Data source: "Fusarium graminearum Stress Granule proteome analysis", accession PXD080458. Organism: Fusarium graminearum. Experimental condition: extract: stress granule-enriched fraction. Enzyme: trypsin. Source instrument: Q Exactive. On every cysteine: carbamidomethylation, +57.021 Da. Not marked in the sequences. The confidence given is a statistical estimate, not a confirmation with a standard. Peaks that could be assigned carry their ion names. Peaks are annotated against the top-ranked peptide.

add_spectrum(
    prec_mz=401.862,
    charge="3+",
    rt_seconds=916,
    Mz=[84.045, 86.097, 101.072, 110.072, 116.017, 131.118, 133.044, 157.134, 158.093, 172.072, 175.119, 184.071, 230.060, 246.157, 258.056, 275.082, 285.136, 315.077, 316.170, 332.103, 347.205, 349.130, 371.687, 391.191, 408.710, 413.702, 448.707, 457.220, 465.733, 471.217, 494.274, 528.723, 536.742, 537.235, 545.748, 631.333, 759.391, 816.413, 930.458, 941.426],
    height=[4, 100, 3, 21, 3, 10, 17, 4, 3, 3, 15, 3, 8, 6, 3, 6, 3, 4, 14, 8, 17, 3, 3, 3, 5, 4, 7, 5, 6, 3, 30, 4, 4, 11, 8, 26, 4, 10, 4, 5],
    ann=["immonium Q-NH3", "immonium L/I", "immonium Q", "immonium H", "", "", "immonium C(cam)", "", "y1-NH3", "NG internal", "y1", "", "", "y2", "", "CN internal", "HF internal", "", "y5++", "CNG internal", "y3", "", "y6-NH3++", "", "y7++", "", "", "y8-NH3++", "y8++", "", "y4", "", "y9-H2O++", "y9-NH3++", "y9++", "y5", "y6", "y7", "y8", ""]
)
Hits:
#1 ICNGQHFTAR (prob. 99%)
Modifications: only the fixed ones | Chemical formula: C50H78N18O15S | Protein: Eukaryotic translation initiation factor 3 subunit G (TIF35, A0A2H3HAH5)